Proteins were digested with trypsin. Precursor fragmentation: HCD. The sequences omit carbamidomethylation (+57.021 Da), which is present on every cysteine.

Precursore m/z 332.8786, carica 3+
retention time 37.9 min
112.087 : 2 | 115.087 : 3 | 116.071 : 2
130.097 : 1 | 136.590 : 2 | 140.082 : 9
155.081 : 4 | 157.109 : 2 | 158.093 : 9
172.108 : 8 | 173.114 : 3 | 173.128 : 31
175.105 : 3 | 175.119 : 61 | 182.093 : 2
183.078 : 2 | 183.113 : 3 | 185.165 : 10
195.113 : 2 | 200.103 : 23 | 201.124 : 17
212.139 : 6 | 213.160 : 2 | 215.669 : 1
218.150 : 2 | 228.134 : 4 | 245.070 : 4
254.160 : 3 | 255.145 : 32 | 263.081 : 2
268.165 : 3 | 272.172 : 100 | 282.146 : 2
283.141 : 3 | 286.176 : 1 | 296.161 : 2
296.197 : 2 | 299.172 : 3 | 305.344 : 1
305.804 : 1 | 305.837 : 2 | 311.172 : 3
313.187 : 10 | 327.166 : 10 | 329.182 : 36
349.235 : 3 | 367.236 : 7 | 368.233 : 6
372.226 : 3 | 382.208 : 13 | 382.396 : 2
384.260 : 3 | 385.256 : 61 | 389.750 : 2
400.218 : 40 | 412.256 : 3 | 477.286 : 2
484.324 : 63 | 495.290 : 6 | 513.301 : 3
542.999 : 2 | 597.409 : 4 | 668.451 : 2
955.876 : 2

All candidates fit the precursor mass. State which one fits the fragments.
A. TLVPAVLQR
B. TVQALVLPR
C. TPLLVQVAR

B (TVQALVLPR).

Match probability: 0.99
Annotated peaks: 175.12 y1 +R, 272.17 y2 +P, 136.59 y2²⁺, 385.26 y3 +L, 484.32 y4 +V, 597.41 y5 +L, 668.45 y6 +A, 201.12 b2 +TV, 329.18 b3 +Q, 400.22 b4 +A, 513.30 b5 +L, 157.11 y1-H2O, 158.09 y1-NH3, 254.16 y2-H2O, 255.15 y2-NH3, 368.23 y3-NH3, 183.11 b2-H2O, 311.17 b3-H2O, 382.21 b4-H2O, 495.29 b5-H2O, 173.13 a2, 372.23 a4, 172.11 internal QA-CO, 185.17 internal LV-CO, 200.10 internal QA, 213.16 internal LV, 228.13 internal VQ, 299.17 internal VQA, 313.19 internal QAL, 412.26 internal VQAL, 112.09 R-NH3 immonium